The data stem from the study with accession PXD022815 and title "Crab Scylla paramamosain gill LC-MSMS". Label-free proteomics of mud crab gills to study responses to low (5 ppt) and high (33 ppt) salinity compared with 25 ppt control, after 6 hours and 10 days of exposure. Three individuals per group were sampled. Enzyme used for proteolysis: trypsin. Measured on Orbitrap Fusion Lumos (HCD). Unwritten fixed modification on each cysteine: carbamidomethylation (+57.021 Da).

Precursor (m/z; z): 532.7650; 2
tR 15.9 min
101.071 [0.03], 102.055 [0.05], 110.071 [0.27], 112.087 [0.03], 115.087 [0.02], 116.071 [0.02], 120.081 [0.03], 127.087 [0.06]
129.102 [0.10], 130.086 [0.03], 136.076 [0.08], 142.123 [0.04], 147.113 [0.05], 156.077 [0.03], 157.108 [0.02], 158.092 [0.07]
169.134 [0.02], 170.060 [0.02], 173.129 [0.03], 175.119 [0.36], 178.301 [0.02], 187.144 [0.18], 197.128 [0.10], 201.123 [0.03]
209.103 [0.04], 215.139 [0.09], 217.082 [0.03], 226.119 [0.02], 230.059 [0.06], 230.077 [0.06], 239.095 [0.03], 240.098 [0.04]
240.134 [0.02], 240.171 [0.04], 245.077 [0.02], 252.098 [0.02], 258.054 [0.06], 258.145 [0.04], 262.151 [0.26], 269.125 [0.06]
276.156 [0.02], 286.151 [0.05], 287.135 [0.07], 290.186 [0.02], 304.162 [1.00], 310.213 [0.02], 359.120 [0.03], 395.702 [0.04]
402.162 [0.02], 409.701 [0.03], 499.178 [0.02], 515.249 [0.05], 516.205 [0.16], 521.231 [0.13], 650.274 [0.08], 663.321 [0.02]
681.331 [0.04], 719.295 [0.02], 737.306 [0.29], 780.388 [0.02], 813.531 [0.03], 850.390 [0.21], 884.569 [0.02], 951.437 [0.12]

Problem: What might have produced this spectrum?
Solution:
- ITLSEGSDSR (99%)

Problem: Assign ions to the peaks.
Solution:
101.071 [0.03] unassigned, 102.055 [0.05] Imm-E, 110.071 [0.27] unassigned, 112.087 [0.03] Imm-R-NH3, 115.087 [0.02] unassigned, 116.071 [0.02] unassigned, 120.081 [0.03] unassigned, 127.087 [0.06] unassigned
129.102 [0.10] unassigned, 130.086 [0.03] unassigned, 136.076 [0.08] unassigned, 142.123 [0.04] unassigned, 147.113 [0.05] unassigned, 156.077 [0.03] unassigned, 157.108 [0.02] y1-H2O, 158.092 [0.07] y1-NH3
169.134 [0.02] unassigned, 170.060 [0.02] unassigned, 173.129 [0.03] unassigned, 175.119 [0.36] y1, 178.301 [0.02] unassigned, 187.144 [0.18] a2, 197.128 [0.10] b2-H2O, 201.123 [0.03] unassigned
209.103 [0.04] unassigned, 215.139 [0.09] b2, 217.082 [0.03] unassigned, 226.119 [0.02] unassigned, 230.059 [0.06] unassigned, 230.077 [0.06] unassigned, 239.095 [0.03] unassigned, 240.098 [0.04] unassigned
240.134 [0.02] unassigned, 240.171 [0.04] unassigned, 245.077 [0.02] unassigned, 252.098 [0.02] unassigned, 258.054 [0.06] unassigned, 258.145 [0.04] unassigned, 262.151 [0.26] y2, 269.125 [0.06] unassigned
276.156 [0.02] unassigned, 286.151 [0.05] unassigned, 287.135 [0.07] unassigned, 290.186 [0.02] unassigned, 304.162 [1.00] unassigned, 310.213 [0.02] b3-H2O, 359.120 [0.03] unassigned, 395.702 [0.04] unassigned
402.162 [0.02] unassigned, 409.701 [0.03] unassigned, 499.178 [0.02] unassigned, 515.249 [0.05] unassigned, 516.205 [0.16] unassigned, 521.231 [0.13] y5, 650.274 [0.08] y6, 663.321 [0.02] unassigned
681.331 [0.04] unassigned, 719.295 [0.02] y7-H2O, 737.306 [0.29] y7, 780.388 [0.02] unassigned, 813.531 [0.03] unassigned, 850.390 [0.21] y8, 884.569 [0.02] unassigned, 951.437 [0.12] y9

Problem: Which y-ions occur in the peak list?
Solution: y1, y2, y5, y6, y7, y8 and y9.